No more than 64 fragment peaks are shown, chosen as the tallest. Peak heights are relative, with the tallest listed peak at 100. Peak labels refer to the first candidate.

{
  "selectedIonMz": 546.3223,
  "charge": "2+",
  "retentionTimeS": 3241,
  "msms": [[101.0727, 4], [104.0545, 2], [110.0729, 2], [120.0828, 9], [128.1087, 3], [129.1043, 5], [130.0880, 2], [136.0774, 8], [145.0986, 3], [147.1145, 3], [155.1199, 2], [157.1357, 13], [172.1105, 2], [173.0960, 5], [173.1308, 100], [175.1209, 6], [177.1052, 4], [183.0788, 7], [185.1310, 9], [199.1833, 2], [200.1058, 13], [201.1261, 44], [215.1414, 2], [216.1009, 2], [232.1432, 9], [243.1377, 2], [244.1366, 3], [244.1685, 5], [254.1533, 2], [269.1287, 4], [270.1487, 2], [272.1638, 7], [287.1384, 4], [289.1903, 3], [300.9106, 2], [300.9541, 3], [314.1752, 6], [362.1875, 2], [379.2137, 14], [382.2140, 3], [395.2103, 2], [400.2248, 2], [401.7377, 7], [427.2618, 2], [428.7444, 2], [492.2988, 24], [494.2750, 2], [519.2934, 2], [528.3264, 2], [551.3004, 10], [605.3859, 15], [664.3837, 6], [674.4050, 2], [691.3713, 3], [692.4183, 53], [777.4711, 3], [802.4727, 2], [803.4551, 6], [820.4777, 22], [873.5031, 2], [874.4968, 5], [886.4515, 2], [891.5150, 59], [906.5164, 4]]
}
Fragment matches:
175.1209,y1+ +R
232.1432,y2+ +G
379.2137,y3+ +F
492.2988,y4+ +L
605.3859,y5+ +I
692.4183,y6+ +S
820.4777,y7+ +Q
891.5150,y8+ +A
201.1261,b2+ +SI
272.1638,b3+ +A
400.2248,b4+ +Q
362.1875,y3-NH3+
674.4050,y6-H2O+
802.4727,y7-H2O+
803.4551,y7-NH3+
401.7377,y7-H2O++
873.5031,y8-H2O+
874.4968,y8-NH3+
254.1533,b3-H2O+
382.2140,b4-H2O+
173.1308,a2+
244.1685,a3+
157.1357,internal IA-CO
172.1105,internal AQ-CO
185.1310,internal IA
200.1058,internal AQ
216.1009,internal QS
269.1287,internal AQS-H2O
287.1384,internal AQS
101.0727,Imm-Q
120.0828,Imm-F
Assignment: SIAQSILFGR
Estimated confidence: 99%
Other contenders: -
Molecular formula: C49H82N14O14
Calculated monoisotopic mass: 1090.6135 Da
Error: +15.2 ppm
Bond coverage: 8 of 9
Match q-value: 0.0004
Source protein: P-type Ca(2+) transporter (RAK27_13130, A0AAW9K151)
Location: 661-670
Organism: Carnobacterium maltaromaticum
Order not fixed by the main ion series: S1-I2

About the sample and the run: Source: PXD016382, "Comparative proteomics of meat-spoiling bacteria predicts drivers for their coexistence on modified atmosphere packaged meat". Proteins were cut into peptides with trypsin. Which instrument and fragmentation? Q Exactive HF-X and HCD.